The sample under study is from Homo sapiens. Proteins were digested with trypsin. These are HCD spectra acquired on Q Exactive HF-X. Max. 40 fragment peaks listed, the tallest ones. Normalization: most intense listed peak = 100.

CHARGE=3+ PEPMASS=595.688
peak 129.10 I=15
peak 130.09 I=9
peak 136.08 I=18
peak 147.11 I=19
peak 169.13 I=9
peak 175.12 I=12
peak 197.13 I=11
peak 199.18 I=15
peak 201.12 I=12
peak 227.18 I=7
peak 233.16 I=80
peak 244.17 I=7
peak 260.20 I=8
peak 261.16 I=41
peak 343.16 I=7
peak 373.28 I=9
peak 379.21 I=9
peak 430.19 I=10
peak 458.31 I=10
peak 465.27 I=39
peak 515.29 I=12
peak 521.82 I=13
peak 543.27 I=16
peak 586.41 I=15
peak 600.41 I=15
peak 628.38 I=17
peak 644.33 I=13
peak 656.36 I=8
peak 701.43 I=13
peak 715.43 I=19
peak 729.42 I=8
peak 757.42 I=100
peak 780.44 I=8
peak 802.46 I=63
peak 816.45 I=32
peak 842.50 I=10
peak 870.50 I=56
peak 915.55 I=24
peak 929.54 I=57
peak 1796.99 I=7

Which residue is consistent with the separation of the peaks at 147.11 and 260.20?
Gap 113.09: leucine or isoleucine (L/I), residue mass 113.08.

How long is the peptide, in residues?
The peptide is 16 residues long.

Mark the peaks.
  147.11 y1 +K
  260.20 y2 +I
  373.28 y3 +L
  600.41 y5 +VQ
  715.43 y6 +D
  802.46 y7 +S
  915.55 y8 +L
  201.12 b2 +IS
  515.29 b5 +RGT
  628.38 b6 +I
  757.42 b7 +E
  379.21 b7 2+
  870.50 b8 +I
  129.10 y1-H2O
  130.09 y1-NH3
  729.42 a7
  842.50 a8
  199.18 int. IL-CO
  227.18 int. IL
  343.16 int. DVQ
  430.19 int. SDVQ

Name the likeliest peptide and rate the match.
ISRGTIEILSDVQLIK
Reliability: very strong, 99%

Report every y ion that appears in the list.
y1, y2, y3, y5, y6, y7 and y8.

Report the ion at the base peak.
Identity of m/z 757.42: b7 - the first 7 residues (ISRGTIE), charge 1+.

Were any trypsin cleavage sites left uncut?
1 in total, after R3.